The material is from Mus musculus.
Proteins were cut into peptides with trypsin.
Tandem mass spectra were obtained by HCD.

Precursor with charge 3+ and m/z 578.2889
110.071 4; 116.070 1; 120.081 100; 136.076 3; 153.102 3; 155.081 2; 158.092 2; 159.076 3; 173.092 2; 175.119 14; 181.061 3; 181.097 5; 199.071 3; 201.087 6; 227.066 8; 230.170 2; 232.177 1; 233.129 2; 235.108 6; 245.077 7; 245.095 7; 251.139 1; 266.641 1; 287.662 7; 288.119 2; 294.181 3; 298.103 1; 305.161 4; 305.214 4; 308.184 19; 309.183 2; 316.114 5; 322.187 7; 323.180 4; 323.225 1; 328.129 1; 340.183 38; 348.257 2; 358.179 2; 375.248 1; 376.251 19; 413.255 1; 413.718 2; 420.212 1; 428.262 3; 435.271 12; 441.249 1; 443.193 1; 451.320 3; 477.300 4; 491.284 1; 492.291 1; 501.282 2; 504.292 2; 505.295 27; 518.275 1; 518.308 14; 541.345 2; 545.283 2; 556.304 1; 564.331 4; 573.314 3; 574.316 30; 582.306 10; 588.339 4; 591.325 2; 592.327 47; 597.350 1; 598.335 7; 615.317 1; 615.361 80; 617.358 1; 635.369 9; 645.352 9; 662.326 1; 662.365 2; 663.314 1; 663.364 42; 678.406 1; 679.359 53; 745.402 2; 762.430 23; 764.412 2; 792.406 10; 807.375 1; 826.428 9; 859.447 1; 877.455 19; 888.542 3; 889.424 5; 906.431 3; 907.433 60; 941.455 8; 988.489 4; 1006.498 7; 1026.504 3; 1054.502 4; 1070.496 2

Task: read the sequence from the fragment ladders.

Since the precursor at m/z 578.2889 has charge 3+, its neutral mass is 1731.845 Da.

y ladder, read from the C-terminal end, beginning with water plus a proton (19.018):
y1 175.119: +156.101 = R
y2 322.187: +147.068 = F
y3 435.271: +113.084 = L/I
y4 582.306: +147.035 = M(+15.99)
y5 679.359: +97.053 = P
y6 826.428: +147.069 = F
y7 941.455: +115.027 = D
y8 1070.496: +129.041 = E
Remaining mass between the last y ion and MH+: 662.36 = residues not identified by this step

Here is the b series, read from the N-terminus and starting from a proton (1.007):
b1 376.251: +375.244 = A with the terminal +304.21
b2 505.295: +129.044 = E
b3 592.327: +87.032 = S
b4 663.364: +71.037 = A
b5 792.406: +129.042 = E
b6 907.433: +115.027 = D
b7 1054.502: +147.069 = F

So the match is [TMTpro]-AESAEDFPM[Oxidation]LFR, and its mass works out to 1731.846 Da. These steps cannot tell L from I.

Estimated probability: 99%
Peak annotations: 120.08 [F immonium], 158.09 [y1-NH3], 159.08 [internal SA], 173.09 [internal AE-CO], 175.12 [y1], 201.09 [internal AE], 227.07 [internal ED-H2O], 245.08 [internal ED], 245.10 [internal PM[Oxidation]], 288.12 [internal ESA], 298.10 [internal AED-H2O], 305.16 [y2-NH3], 305.21 [whole tag], 308.18 [y5-CH4SO 2+], 316.11 [internal AED], 322.19 [y2], 340.18 [y5 2+], 348.26 [a1], 358.18 [internal PM[Oxidation]L], 376.25 [b1], 413.72 [y6 2+], 435.27 [y3], 477.30 [a2], 505.30 [b2], 518.31 [y4-CH4SO], 564.33 [a3], 574.32 [b3-H2O], 582.31 [y4], 592.33 [b3], 615.36 [y5-CH4SO], 635.37 [a4], 645.35 [b4-H2O], 662.33 [y5-NH3], 663.36 [b4], 679.36 [y5], 762.43 [y6-CH4SO], 764.41 [a5], 792.41 [b5], 826.43 [y6], 877.46 [y7-CH4SO], 889.42 [b6-H2O], 907.43 [b6], 941.46 [y7], 1006.50 [y8-CH4SO], 1026.50 [a7], 1054.50 [b7], 1070.50 [y8]